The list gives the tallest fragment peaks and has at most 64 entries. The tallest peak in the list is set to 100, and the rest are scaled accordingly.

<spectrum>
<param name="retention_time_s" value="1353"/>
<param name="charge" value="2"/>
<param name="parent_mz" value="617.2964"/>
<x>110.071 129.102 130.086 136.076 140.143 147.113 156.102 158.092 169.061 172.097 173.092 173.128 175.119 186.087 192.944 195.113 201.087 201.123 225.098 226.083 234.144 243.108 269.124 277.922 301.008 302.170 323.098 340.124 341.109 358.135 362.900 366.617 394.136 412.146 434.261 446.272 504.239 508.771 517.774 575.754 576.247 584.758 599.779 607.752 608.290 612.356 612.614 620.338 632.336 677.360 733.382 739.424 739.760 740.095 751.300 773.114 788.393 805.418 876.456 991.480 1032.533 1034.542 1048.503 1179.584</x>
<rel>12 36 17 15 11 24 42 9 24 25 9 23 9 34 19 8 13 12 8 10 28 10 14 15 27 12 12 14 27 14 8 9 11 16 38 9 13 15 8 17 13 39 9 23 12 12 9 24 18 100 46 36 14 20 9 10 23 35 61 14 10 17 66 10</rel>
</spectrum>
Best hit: ANGDAQGWK[Lactyl]SK (confidence 0.90)
Calculated monoisotopic mass: 1232.5786 Da
Mass error: -0.3 ppm
Intensity explained: 49%
Cleavages seen: 9 of 10
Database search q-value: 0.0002
Neutral mass: 1232.578 Da
Peak identities:
ion	m/z
y(5)	677.36
y(9)	1048.50
y(7)	876.46
y(3)	434.26
y(1)-H2O	129.10
y(6)	805.42
b(2)	186.09
y(2)	234.14
b(4)-NH3	341.11
y(1)	147.11
y(4)	620.34
b(2)-NH3	169.06
y(6)-NH3	788.39
y(1)-NH3	130.09
b(5)-NH3	412.15
b(4)	358.14
b(4)-H2O	340.12
y(8)	991.48
p-H2O^2	608.29
b(3)-NH3	226.08
b(3)	243.11
a(2)	158.09
b(3)-H2O	225.10

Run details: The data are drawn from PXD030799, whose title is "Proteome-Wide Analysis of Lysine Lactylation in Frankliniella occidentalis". The origin of the sample is Frankliniella sp. BIOUG14947-G11. Digestion was done with trypsin. Instrument: Q Exactive HF (fragmentation by HCD).